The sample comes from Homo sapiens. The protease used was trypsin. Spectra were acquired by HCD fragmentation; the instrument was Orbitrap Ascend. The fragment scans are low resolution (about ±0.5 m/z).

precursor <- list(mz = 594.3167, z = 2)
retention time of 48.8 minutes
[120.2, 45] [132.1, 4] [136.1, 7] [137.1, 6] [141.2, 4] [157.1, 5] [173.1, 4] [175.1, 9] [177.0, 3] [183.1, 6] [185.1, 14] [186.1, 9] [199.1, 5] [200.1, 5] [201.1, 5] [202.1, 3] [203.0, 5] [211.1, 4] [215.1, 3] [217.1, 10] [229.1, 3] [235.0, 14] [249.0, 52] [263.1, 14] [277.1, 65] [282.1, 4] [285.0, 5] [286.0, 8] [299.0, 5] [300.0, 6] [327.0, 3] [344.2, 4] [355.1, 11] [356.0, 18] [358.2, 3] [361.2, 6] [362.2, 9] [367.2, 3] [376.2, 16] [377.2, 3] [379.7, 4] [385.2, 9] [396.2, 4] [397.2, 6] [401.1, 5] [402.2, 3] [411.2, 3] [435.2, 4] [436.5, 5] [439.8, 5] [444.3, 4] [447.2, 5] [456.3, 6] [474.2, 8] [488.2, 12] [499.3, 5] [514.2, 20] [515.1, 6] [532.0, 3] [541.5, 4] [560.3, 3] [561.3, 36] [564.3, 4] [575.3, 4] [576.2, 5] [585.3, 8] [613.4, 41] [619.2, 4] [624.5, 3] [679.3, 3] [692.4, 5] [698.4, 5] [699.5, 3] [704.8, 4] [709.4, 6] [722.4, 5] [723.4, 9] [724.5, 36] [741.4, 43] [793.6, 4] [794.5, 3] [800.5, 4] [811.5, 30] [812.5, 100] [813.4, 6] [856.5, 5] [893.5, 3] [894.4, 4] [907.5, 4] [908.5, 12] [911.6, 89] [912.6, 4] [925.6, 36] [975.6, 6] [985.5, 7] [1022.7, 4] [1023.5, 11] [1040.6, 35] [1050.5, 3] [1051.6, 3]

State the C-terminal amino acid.
Arginine (R).

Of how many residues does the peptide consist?
Residue count: 10.

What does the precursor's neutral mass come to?
The value is 1186.619 Da, the product of (m/z − 1.00728) and 2.

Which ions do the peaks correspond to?
185.1	y1 +R(+10.01)
385.2	y3 +SL
514.2	y4 +E
613.4	y5 +V
741.4	y6 +Q
812.5	y7 +A
911.6	y8 +V
1040.6	y9 +E
277.1	b2 +FE
376.2	b3 +V
447.2	b4 +A
575.3	b5 +Q
367.2	y3-18
723.4	y6-18
362.2	y6-18(2+)
893.5	y8-18
894.4	y8-17
1023.5	y9-17
358.2	b3-18
985.5	b9-18
249.0	a2
377.2	b3+i
515.1	y4+i
813.4	y7+i
912.6	y8+i

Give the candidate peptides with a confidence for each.
FEVAQVESLR(+10.01)
Confidence in the match: 0.99
Competing matches: n/a

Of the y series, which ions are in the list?
y1, y3, y4, y5, y6, y7, y8 and y9.

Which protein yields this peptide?
Nucleoprotein TPR (TPR, P12270), residues 1214 to 1223.

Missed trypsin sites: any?
None.